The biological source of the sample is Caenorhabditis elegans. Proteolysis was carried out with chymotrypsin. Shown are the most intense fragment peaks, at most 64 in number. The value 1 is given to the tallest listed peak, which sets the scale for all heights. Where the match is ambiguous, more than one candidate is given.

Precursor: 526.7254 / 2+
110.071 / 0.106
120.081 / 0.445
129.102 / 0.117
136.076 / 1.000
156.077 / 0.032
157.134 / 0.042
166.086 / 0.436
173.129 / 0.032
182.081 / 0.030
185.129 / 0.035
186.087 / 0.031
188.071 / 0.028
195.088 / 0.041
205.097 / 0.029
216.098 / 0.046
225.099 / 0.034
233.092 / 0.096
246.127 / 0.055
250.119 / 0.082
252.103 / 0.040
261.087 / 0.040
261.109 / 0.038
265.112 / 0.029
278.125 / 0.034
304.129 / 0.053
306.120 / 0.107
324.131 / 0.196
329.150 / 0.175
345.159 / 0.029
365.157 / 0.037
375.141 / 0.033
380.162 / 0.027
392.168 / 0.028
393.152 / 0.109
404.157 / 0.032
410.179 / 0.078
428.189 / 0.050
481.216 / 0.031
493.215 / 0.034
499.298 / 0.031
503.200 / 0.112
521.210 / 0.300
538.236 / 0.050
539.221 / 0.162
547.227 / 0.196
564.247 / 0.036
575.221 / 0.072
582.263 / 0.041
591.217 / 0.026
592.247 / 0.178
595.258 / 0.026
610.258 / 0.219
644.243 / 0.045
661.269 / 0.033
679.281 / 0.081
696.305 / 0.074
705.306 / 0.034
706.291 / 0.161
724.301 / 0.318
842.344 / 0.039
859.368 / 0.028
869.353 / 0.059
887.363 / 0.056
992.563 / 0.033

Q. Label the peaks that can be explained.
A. [(136.076, "imm(Y)"), (120.081, "imm(F)"), (166.086, "y1"), (724.301, "b7"), (521.210, "b5-H2O"), (610.258, "b6"), (324.131, "b3"), (592.247, "b6-H2O"), (329.150, "y2"), (539.221, "b5"), (706.291, "b7-H2O"), (393.152, "b4-H2O"), (306.120, "b3-H2O"), (110.071, "imm(H)"), (410.179, "int. GHSQ"), (696.305, "a7"), (869.353, "b8-H2O"), (887.363, "b8"), (216.098, "int. SQ"), (195.088, "int. GH"), (582.263, "a6"), (261.109, "b5-H2O++"), (225.099, "int. HS"), (186.087, "int. AN"), (859.368, "a8")]

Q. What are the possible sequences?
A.
1. EGHSQANYF 99%

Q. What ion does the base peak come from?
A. The ion imm(Y) accounts for m/z 136.076: the immonium ion of tyrosine.

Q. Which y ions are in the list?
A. y1 and y2.

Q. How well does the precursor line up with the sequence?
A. That is an error of +0.3 ppm, since the calculated m/z is 526.7252.